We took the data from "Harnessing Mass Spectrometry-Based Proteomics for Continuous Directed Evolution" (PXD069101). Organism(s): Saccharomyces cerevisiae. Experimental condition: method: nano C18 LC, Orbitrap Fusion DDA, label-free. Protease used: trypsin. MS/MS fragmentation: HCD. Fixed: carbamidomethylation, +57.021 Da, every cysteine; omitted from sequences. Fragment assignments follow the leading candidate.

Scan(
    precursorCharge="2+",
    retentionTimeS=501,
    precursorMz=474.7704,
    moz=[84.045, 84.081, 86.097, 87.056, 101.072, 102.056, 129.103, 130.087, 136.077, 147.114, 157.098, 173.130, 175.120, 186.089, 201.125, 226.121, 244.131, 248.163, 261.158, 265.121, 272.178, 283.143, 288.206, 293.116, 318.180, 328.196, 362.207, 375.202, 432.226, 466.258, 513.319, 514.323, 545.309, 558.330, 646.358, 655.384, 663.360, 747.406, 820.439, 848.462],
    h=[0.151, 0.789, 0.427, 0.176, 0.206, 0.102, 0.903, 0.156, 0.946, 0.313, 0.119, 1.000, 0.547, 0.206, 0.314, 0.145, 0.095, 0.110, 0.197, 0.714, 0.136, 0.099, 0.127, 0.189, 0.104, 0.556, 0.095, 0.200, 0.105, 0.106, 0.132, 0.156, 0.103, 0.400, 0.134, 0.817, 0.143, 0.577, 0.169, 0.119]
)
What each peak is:
129.103  y1-H2O
84.081  imm(K-NH3)
86.097  imm(L/I)
147.114  y1
101.072  imm(Q)
261.158  y2
87.056  imm(N)
820.439  y7
130.087  y1-NH3
84.045  imm(Q-NH3)
466.258  prec-NH3^2+
244.131  y2-NH3
Assignment: KGFNLQNK (prob. 90%)
Modified residues: none
Chemical formula: C42H69N13O12
Monoisotopic mass: 947.5189 Da
Matched intensity: 31%
Protein: 2-isopropylmalate synthase (LEU4, P06208)
Residues the ladder does not order: G2-Q6